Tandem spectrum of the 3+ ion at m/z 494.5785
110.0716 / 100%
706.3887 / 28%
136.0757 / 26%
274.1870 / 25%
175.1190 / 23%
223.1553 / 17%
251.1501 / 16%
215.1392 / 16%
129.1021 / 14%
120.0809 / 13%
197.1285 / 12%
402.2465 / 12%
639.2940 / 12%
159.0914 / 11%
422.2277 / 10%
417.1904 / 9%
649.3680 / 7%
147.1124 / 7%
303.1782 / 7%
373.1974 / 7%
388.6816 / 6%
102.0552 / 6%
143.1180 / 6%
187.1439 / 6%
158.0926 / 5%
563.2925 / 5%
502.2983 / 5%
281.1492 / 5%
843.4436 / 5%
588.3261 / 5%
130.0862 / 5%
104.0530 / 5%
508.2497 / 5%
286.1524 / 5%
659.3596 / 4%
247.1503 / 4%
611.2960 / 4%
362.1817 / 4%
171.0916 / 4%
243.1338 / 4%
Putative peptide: HLEAGMHGFVEVR - probable
Formula: C65H100N20O18S | Calculated mass: 1480.7245 Da | Matched intensity: 69% | Bond coverage: 8 of 12 | Observed mass: 1480.714 Da | Order not fixed by the main ion series: H1-L2, E3-G5, V10-E11
Peak labels: 102.06: imm. E; 104.05: imm. M; 110.07: imm. H; 120.08: imm. F; 158.09: y1-NH3; 175.12: y1; 215.14: LE-CO internal; 223.16: a2; 243.13: LE internal; 251.15: b2; 274.19: y2; 362.18: b3-H2O; 388.68: b7^2; 417.19: b8^2; 422.23: y7^2; 502.30: y4; 508.25: b5; 611.30: a6; 639.29: b6; 649.37: y5; 706.39: y6; 843.44: y7

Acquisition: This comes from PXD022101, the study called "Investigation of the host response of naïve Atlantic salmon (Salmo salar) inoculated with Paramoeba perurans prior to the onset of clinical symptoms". Species of origin: Salmo salar. Serum diluted in Tris/SDS buffer, reduced with DTT, FASP clean-up, iodoacetamide alkylation, trypsin digestion, C18 StageTip desalting; 60 min C18 nanoLC gradient, Q Exactive data-dependent top-12 HCD, label-free. The sample: material: blood serum. The proteins had been digested by trypsin. Acquisition: HCD on Q Exactive.